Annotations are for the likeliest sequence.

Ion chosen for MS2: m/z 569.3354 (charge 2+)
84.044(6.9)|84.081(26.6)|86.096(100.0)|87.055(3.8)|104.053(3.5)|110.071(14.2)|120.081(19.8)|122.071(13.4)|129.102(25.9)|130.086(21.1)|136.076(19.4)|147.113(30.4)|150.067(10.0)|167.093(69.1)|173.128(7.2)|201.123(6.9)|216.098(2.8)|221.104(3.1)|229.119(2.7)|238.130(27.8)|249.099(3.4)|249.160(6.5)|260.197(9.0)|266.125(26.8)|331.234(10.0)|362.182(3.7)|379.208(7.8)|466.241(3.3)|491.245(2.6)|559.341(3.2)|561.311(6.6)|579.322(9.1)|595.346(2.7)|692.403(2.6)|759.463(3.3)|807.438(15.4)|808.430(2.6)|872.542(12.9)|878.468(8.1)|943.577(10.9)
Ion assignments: 147.11 is y1, 260.20 is y2, 331.23 is y3, 559.34 is y5, 759.46 is y7, 872.54 is y8, 943.58 is y9, 266.13 is b2, 379.21 is b3, 466.24 is b4, 579.32 is b5, 692.40 is b6, 807.44 is b7, 878.47 is b8, 129.10 is y1-H2O, 130.09 is y1-NH3, 561.31 is b5-H2O, 167.09 is a1, 238.13 is a2, 173.13 is internal LS-CO, 201.12 is internal LS, 229.12 is internal LD, 84.08 is imm(K-NH3), 86.10 is imm(L/I), 110.07 is imm(H)
Match: H[Carbamidomethyl]ALSLLDALK
P(correct): 30%
Alternative assignments: [Carbamidomethyl]-HALSLLDALK (30%); [Carbamidomethyl]-HAISLLDALK (30%)
Measured neutral mass: 1136.656 Da

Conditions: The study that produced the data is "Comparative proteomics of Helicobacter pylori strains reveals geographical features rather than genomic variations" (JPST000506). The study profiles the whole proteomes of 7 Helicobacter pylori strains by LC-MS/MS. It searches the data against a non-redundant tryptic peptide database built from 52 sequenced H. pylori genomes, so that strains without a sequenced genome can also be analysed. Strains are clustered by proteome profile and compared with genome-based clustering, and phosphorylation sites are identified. Recorded for this sample: organism: Helicobacter pylori. The enzyme used for digestion was trypsin.